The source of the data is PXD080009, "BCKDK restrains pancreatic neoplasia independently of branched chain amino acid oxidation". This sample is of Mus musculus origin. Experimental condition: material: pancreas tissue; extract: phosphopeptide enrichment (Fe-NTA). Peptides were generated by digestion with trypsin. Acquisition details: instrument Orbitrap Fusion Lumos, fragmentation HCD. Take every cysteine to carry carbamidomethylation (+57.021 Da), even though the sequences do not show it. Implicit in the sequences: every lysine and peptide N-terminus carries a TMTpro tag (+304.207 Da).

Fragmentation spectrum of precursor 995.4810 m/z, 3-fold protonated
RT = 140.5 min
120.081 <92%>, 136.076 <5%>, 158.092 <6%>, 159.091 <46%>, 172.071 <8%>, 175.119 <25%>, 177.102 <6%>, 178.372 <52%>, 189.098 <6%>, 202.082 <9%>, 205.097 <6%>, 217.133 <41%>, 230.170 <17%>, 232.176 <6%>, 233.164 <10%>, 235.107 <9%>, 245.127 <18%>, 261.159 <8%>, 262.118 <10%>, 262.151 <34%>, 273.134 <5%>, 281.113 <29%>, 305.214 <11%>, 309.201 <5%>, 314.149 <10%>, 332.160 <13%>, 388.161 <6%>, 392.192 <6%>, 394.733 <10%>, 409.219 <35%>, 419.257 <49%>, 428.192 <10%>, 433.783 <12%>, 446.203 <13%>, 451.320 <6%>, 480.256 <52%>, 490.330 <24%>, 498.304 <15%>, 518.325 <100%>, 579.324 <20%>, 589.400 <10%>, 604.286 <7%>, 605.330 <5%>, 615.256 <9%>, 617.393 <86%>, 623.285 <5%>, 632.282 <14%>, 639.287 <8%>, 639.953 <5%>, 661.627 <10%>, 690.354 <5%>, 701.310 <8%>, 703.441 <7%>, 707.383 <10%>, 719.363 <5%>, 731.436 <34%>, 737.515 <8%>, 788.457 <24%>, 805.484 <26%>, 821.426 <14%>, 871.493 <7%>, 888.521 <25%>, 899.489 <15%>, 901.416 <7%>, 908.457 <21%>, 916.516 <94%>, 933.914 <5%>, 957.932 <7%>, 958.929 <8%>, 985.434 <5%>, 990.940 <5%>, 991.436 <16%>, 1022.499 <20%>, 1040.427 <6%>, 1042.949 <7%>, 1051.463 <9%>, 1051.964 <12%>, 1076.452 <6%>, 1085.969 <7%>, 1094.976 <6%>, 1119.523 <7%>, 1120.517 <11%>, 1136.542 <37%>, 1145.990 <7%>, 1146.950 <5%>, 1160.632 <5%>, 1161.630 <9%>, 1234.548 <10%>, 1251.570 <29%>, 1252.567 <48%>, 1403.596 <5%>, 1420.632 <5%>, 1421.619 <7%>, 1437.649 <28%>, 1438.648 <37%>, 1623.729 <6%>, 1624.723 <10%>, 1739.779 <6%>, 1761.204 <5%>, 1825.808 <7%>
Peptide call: NVVNGQPFSNWWDNNSNQVAFSR
Estimated probability: 99%
PTMs: only the fixed ones; Calculated monoisotopic mass: 2983.4286 Da; Precursor mass error: -2.5 ppm; Share of listed intensity explained: 66%; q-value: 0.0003; Observed mass: 2983.421 Da
Peaks accounted for: 518.33 [b2], 916.52 [b6], 120.08 [Imm-F], 617.39 [b3], 480.26 [y4], 419.26 [b1], 159.09 [Imm-W], 1438.65 [y12 13C], 1136.54 [y10], 409.22 [y3], 731.44 [b4], 262.15 [y2], 1251.57 [y11], 1437.65 [y12], 888.52 [a6], 175.12 [y1], 788.46 [b5], 490.33 [a2], 908.46 [y8], 579.32 [y5], 1022.50 [y9], 245.13 [y2-NH3], 899.49 [b6-NH3], 821.43 [y7], 632.28 [int. PFSNW], 446.20 [int. PFSN], 332.16 [int. PFS], 305.21 [whole tag], 1234.55 [y11-NH3], 314.15 [int. PFS-H2O], 1624.72 [y13 13C], 589.40 [a3], 707.38 [y6], 235.11 [int. FS], 202.08 [int. SN], 172.07 [int. NG], 1119.52 [y10-NH3], 703.44 [a4], 1623.73 [y13], 392.19 [y3-NH3], 158.09 [y1-NH3], 388.16 [int. SNW], 1420.63 [y12-NH3], 690.35 [y6-NH3], 1160.63 [b8]